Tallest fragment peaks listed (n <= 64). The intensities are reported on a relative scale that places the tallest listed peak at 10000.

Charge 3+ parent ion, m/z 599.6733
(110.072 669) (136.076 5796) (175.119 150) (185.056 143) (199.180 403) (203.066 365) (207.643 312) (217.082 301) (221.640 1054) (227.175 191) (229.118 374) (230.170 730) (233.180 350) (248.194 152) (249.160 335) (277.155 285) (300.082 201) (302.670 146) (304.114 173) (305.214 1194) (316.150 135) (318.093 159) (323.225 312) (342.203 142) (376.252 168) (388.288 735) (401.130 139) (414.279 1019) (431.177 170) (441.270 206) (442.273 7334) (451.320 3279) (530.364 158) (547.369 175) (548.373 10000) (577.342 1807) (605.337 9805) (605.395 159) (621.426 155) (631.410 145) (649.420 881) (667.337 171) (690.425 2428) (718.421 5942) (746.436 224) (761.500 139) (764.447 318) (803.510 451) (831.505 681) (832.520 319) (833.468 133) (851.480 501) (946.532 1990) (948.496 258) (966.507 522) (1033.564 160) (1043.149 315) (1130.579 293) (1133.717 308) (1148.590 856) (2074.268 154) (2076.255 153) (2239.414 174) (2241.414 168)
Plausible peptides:
1) (tmtpro)-HYLIDSDTPK(tmtpro) [0.99]
Elemental formula: C69[13C]14H131N15[15N]4O24
Monoisotopic mass: 1795.9965 Da
Precursor error: +0.8 ppm
Intensity explained: 91%
Cleavages seen: 9 of 9
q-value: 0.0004
Source protein: Amine oxidase (LOC103052671, A0A9F2NB53)
Residues: 407-416
Precursor neutral mass: 1795.998 Da
Residues the ladder does not order: none
Peak labels: 110.072 imm H; 136.076 imm Y; 185.056 DS-H2O internal; 199.180 LI-CO internal; 203.066 DS internal; 217.082 DT internal; 221.640 b1^2; 227.175 LI internal; 229.118 ID internal; 249.160 YL-CO internal; 277.155 YL internal; 300.082 DSD-H2O internal; 304.114 SDT internal; 305.214 whole tag; 316.150 IDS internal; 318.093 DSD internal; 342.203 LID internal; 414.279 a1; 431.177 IDSD internal; 442.273 b1; 451.320 y1; 530.364 y2-H2O; 548.373 y2; 577.342 a2; 605.337 b2; 631.410 y3-H2O; 649.420 y3; 690.425 a3; 718.421 b3; 746.436 y4-H2O; 764.447 y4; 803.510 a4; 831.505 b4; 833.468 y5-H2O; 851.480 y5; 946.532 b5; 948.496 y6-H2O; 966.507 y6; 1033.564 b6; 1130.579 b7-H2O; 1148.590 b7

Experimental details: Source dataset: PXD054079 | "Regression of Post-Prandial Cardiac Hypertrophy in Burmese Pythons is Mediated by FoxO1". Source organism: Python bivittatus. Experimental condition: material: heart ventricle tissue; mixed: pooled feeding timepoints (TMT multiplex). Digestion was done with trypsin. MS/MS acquired on Q Exactive HF-X. Processing: isotope clusters collapsed and converted to charge 1; other peaks left as measured.